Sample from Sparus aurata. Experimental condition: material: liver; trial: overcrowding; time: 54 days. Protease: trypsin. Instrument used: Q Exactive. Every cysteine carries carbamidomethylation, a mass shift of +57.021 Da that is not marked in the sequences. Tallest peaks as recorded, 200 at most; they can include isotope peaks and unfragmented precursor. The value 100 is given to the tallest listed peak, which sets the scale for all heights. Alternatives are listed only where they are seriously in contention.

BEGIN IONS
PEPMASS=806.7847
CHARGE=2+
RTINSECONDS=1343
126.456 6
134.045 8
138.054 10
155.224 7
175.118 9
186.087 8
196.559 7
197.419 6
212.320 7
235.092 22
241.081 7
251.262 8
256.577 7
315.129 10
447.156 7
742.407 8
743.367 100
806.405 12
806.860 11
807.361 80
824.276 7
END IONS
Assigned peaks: 134.05 = y1 | 235.09 = y2 | 824.28 = y7 | 186.09 = b2 | 315.13 = b3
Leading candidate: NAEEESESDEEETD, fairly high
PTMs: none
Calculated monoisotopic mass: 1611.5544 Da
Share of listed intensity explained: 16%
Cleavages seen: 5 of 13
Species: Sparus aurata
Observed mass: 1611.555 Da